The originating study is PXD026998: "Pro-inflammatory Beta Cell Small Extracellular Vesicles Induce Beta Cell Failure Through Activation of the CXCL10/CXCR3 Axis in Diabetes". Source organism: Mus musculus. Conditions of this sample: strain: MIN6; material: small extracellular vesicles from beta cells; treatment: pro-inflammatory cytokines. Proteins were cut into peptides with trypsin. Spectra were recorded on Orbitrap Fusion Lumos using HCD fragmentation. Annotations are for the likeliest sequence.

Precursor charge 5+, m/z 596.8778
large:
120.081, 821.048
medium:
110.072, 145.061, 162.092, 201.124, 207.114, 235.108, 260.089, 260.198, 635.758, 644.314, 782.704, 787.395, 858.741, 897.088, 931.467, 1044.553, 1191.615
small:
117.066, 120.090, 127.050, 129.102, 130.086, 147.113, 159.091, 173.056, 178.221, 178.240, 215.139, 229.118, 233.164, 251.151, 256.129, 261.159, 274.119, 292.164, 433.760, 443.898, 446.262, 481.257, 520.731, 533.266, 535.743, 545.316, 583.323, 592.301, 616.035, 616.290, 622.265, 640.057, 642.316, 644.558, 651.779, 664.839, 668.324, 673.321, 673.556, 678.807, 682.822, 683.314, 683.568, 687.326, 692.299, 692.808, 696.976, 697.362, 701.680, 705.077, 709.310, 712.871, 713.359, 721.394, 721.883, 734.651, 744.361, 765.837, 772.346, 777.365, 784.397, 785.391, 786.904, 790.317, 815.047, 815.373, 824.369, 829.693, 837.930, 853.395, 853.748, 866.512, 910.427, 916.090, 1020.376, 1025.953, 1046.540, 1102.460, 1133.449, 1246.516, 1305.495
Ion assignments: 147.113 (y_1 +K), 260.198 (y_2 +I), 446.262 (y_4 +GE), 583.323 (y_5 +H), 292.164 (y_5^2), 697.362 (y_6 +N), 784.397 (y_7 +S), 931.467 (y_8 +F), 1044.553 (y_9 +L), 1191.615 (y_10 +F), 664.839 (y_11^2 +H), 721.394 (y_12^2 +L), 481.257 (y_12^3), 701.680 (y_17^3), 744.361 (y_18^3 +Q), 782.704 (y_19^3 +D), 821.048 (y_20^3 +D), 858.741 (y_21^3 +L), 897.088 (y_22^3 +D), 916.090 (y_23^3 +G), 235.108 (b_2 +FS), 129.102 (y_1-18), 130.086 (y_1-17), 712.871 (y_12-17^2), 274.119 (b_3-18), 207.114 (a_2), 117.066 (internal-SG-28), 127.050 (internal-SG-18), 145.061 (internal-SG), 173.056 (internal-GD), 201.124 (internal-DL-28), 229.118 (internal-DL), 233.164 (internal-FL-28), 251.151 (internal-LH), 260.089 (internal-SGD), 261.159 (internal-FL), 110.072 (imm H), 120.081 (imm F)
Candidates:
- FSGDLDDQTC(+57.02)REDLHFLFSNHGEIK (99%)
Elemental formula: C129H190N36O44S
Calculated monoisotopic mass: 2979.3457 Da
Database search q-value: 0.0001
Protein: Lupus La protein homolog (Ssb, P32067)
Location: 235-259
Organism: Mus musculus
Observed mass: 2979.353 Da